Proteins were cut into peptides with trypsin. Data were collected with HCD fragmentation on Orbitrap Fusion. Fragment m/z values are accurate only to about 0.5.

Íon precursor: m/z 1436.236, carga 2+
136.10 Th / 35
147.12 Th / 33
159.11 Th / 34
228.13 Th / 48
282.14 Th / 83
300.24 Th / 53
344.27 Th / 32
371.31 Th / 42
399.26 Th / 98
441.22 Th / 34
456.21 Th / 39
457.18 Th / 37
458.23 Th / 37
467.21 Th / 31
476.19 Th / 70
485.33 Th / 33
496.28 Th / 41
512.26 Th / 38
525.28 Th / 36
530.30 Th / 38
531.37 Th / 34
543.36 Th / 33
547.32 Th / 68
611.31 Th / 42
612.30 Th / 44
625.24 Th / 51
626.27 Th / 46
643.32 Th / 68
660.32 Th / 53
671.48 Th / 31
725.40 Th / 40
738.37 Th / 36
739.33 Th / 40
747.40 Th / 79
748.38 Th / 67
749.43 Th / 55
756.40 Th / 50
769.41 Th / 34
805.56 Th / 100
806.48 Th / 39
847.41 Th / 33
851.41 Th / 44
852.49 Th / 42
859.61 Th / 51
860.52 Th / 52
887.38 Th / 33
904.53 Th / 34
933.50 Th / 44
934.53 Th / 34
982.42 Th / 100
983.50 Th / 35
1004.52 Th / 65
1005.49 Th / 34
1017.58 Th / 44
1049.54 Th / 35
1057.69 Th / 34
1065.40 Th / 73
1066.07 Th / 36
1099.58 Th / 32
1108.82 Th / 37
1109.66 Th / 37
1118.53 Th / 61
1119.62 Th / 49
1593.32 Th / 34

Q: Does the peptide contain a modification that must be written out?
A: Negative.

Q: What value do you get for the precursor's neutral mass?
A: Applying (m/z − 1.00728) × 2 yields 2870.457 Da.

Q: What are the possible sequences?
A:
1. LSVVIGSSPQMWLNLQNAWSLAEAEK (prob. 0.99)

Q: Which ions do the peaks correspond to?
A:
147.12: y1
476.19: y4
547.32: y5
660.32: y6
747.40: y7
933.50: y8
1004.52: y9
1118.53: y10
1108.82: y19 2+
300.24: b3
399.26: b4
512.26: b5
1099.58: b11
282.14: b3-H2O
725.40: b8-H2O
159.11: immonium W
1005.49: y9 isotope
1119.62: y10 isotope